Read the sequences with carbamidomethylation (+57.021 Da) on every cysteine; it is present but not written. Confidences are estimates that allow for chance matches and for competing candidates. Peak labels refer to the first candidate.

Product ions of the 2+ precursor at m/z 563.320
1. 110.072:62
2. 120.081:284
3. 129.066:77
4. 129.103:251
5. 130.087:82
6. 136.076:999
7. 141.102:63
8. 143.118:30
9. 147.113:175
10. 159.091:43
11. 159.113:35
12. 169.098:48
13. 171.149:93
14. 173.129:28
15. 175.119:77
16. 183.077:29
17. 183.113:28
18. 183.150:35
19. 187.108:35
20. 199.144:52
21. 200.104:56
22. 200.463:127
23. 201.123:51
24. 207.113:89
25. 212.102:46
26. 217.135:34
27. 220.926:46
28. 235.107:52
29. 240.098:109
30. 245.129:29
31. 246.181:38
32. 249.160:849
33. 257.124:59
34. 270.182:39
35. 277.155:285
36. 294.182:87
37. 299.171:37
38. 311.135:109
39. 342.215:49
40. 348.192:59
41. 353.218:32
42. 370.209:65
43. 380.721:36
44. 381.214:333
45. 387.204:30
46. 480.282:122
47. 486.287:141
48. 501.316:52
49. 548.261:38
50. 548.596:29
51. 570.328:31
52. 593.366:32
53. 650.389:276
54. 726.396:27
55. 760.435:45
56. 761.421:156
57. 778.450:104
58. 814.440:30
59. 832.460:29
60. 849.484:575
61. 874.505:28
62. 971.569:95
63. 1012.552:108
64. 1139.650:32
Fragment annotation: y1 147.113, y2 294.182, y3 381.214, y4 480.282, y5 593.366, y6 650.389, y7 778.450, y8 849.484, y9 1012.552, b2 277.155, b3 348.192, b8 832.460, y1-H2O 129.103, y1-NH3 130.087, y7-H2O 760.435, y7-NH3 761.421, y7-H2O++ 380.721, b8-H2O 814.440, a2 249.160, internal VS-CO 159.113, internal VS-H2O 169.098, internal VS 187.108, internal AQ 200.104, internal YA-CO 207.113, internal YA 235.107, internal AQG 257.124, internal GLV 270.182, internal QGL 299.171, internal AQGL 370.209, imm F 120.081, imm Y 136.076
Peptide: LYAQGLVSFK, 99%
Mods: none
Chemical formula: C54H84N12O14
Explained intensity: 75%
Cleavages seen: 9 of 9
Measured neutral mass: 1124.625 Da
Order not fixed by the main ion series: none

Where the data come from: The sample is from Tenebrio molitor. Experimental condition: material: ovary; time: 1 days post-eclosion. Proteolysis: trypsin. Acquisition: HCD on Q Exactive HF.